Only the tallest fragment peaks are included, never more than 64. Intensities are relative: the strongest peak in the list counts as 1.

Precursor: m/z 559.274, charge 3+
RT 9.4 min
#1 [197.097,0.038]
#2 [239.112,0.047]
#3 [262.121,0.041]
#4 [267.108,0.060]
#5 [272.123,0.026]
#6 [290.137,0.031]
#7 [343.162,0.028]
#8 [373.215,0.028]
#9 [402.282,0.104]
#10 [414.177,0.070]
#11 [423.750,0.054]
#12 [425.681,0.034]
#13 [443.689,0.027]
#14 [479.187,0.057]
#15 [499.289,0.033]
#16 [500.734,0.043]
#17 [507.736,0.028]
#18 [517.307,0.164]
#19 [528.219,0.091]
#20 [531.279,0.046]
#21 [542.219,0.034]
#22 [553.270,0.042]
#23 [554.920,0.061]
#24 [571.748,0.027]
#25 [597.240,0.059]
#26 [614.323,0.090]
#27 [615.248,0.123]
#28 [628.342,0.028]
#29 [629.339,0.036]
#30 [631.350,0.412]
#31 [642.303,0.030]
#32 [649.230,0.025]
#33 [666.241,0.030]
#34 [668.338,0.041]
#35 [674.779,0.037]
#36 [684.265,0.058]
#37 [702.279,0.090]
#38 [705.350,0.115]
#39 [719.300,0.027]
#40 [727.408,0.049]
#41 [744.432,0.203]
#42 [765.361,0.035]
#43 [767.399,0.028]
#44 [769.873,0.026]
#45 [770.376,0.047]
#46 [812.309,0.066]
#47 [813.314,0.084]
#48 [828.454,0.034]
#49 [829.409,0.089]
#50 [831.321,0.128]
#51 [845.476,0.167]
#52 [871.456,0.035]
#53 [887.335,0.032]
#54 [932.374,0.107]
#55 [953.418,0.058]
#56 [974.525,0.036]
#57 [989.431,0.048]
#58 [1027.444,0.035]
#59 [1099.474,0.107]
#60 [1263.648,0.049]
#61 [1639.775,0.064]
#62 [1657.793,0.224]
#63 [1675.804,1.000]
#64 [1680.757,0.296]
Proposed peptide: HEFNSSETLNDVRK
Probability correct: 99%
Other contenders: -
Theoretical neutral mass: 1674.7962 Da; Bonds covered: 12 of 13; Source protein: UBX domain-containing protein 7 (UBX7, P38349); Protein's organism: Saccharomyces cerevisiae; Observed mass: 1674.800 Da; Order not shown by the fragments: V12-R13
Matched peaks: 239.11 a_2, 267.11 b_2, 343.16 internal-LND, 402.28 y_3, 414.18 b_3, 517.31 y_4, 528.22 b_4, 531.28 y_9^2, 553.27 prec-H2O^3, 571.75 b_10-NH3^2, 597.24 b_5-H2O, 614.32 y_5-NH3, 615.25 b_5, 631.35 y_5, 684.27 b_6-H2O, 702.28 b_6, 705.35 y_12^2, 727.41 y_6-NH3, 744.43 y_6, 765.36 b_13^2, 769.87 y_13^2, 770.38 y_13^2+i, 813.31 b_7-H2O, 828.45 y_7-NH3, 831.32 b_7, 845.48 y_7, 932.37 b_8, 974.53 y_8, 1027.44 b_9-H2O, 1675.80 prec

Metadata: The specimen is from Saccharomyces cerevisiae. Conditions of this sample: strain: BY4741; material: isolated vacuoles; genotype: vps35 deletion; time: stationary phase. The peptides result from digestion with trypsin. Acquisition instrument: timsTOF Pro.